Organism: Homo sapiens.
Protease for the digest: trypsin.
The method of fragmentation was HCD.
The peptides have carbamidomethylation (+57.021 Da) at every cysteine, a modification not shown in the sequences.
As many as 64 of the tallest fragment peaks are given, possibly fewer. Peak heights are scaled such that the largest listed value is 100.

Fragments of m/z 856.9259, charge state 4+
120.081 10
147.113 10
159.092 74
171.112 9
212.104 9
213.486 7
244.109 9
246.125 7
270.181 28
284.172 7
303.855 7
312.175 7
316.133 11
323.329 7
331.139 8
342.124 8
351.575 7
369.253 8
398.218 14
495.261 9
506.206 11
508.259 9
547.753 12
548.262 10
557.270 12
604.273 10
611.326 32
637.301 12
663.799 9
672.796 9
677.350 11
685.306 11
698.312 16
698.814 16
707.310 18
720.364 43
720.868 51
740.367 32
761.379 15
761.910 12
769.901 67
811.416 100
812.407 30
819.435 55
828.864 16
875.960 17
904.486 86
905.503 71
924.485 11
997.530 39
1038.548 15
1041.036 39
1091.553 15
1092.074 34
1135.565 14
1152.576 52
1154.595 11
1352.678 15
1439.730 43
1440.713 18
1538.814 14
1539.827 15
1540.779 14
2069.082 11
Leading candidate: NPM[+15.9949]FKFETTMTSWGLVVSSINNIAENVNHK, likely; alternatively NPMFKFETTM[+15.9949]TSWGLVVSSINNIAENVNHK, unlikely
Localization is not certain.
Protein match: Cobalamin binding intrinsic factor (CBLIF, P27352); Protein's organism: Homo sapiens; Neutral mass: 3423.674 Da
Assignments, taking the likeliest candidate:
147.113 y1
284.172 y2
398.218 y3
611.326 y5
740.367 y6
811.416 y7
924.485 y8
1038.548 y9
1152.576 y10
1352.678 y12
1439.730 y13
720.364 y13 2+
1538.814 y14
769.901 y14 2+
819.435 y15 2+
904.486 y17 2+
997.530 y18 2+
1041.036 y19 2+
1091.553 y20 2+
212.104 b2
506.206 b4
672.796 b11 2+
1135.565 y10-NH3
761.379 y14-NH3 2+
547.753 b9-H2O 2+
663.799 b11-H2O 2+
707.310 b12-H2O 2+
828.864 b14-H2O 2+
331.139 a3
171.112 int(GL)
244.109 int(WG)
270.181 int(GLV)
120.081 immonium F
159.092 immonium W
720.868 y13 2+ M+1
1539.827 y14 M+1